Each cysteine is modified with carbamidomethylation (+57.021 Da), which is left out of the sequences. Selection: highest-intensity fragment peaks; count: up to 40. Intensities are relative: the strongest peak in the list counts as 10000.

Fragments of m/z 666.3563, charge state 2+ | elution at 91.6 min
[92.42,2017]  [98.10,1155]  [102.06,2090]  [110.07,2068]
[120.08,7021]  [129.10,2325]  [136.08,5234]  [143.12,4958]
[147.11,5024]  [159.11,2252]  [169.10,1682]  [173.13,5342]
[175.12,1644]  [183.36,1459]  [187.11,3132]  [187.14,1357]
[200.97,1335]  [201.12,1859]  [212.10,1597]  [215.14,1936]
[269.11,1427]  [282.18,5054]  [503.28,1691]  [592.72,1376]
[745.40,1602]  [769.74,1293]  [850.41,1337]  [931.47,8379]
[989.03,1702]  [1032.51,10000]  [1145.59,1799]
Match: VSITGELENEIK
Posterior probability: 99%
Modifications: none | Monoisotopic mass: 1330.6980 Da | Precursor mass error: +0.0 ppm | Explained intensity: 61% | Bond coverage: 6 of 11 | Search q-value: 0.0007 | From protein: 4-hydroxy-3-methylbut-2-en-1-yl diphosphate synthase (flavodoxin) (ispG, O25342) | Location: 232-243 | Protein's organism: Helicobacter pylori | Precursor neutral mass: 1330.698 Da
Annotated peaks:
[92.42,2017] [?]  [98.10,1155] [?]  [102.06,2090] [imm. E]  [110.07,2068] [?]
[120.08,7021] [?]  [129.10,2325] [y1-H2O]  [136.08,5234] [?]  [143.12,4958] [?]
[147.11,5024] [y1]  [159.11,2252] [a2]  [169.10,1682] [b2-H2O]  [173.13,5342] [internal SI-CO]
[175.12,1644] [?]  [183.36,1459] [?]  [187.11,3132] [b2]  [187.14,1357] [internal IT-CO]
[200.97,1335] [?]  [201.12,1859] [internal SI]  [212.10,1597] [?]  [215.14,1936] [internal IT]
[269.11,1427] [?]  [282.18,5054] [b3-H2O]  [503.28,1691] [y4]  [592.72,1376] [?]
[745.40,1602] [y6]  [769.74,1293] [?]  [850.41,1337] [?]  [931.47,8379] [y8]
[989.03,1702] [?]  [1032.51,10000] [y9]  [1145.59,1799] [y10]

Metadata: Sample conditions: organism: Helicobacter pylori. Digest: trypsin.